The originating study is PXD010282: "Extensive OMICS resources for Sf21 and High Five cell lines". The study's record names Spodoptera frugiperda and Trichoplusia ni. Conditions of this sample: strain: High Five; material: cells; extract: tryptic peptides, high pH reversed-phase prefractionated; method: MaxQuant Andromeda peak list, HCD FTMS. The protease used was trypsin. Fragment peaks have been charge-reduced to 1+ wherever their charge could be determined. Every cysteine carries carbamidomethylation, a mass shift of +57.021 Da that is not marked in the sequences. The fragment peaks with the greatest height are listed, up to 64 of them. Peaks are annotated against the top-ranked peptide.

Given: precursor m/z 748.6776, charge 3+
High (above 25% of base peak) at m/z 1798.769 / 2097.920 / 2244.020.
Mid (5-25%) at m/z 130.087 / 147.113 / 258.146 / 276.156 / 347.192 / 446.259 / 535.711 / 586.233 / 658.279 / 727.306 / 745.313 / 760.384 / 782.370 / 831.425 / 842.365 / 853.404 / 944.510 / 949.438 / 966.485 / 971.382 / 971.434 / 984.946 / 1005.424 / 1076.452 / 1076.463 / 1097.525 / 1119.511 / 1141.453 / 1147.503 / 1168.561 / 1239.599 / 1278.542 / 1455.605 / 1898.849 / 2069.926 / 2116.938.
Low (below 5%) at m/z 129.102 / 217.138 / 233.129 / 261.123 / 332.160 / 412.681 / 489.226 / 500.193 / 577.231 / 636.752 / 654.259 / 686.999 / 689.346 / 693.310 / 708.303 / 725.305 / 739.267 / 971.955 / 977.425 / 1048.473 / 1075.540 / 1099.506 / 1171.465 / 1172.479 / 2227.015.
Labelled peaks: [(2244.020, "precursor"), (1798.769, "b17"), (2097.920, "b20"), (745.313, "b7"), (853.404, "y8"), (966.485, "y9"), (1005.424, "b9"), (1076.463, "b10"), (1147.503, "b11"), (1097.525, "y10"), (1168.561, "y11"), (2069.926, "a20"), (984.946, "b19++"), (842.365, "b8"), (1278.542, "b12"), (147.113, "y1"), (727.306, "b7-H2O"), (347.192, "y3"), (1239.599, "y12"), (782.370, "y7"), (658.279, "b6"), (276.156, "y2"), (258.146, "y2-H2O"), (446.259, "y4"), (130.087, "y1-NH3"), (1119.511, "a11"), (129.102, "y1-H2O"), (693.310, "y6-H2O"), (1048.473, "a10"), (233.129, "int. PY-CO"), (412.681, "b8-H2O++"), (332.160, "int. PYA"), (261.123, "int. PY")]
Peptide: ADRDEASPYAAMLAAQDVAEK with a sodium ion in place of a proton (+21.982 Da); the site is not settled (90%)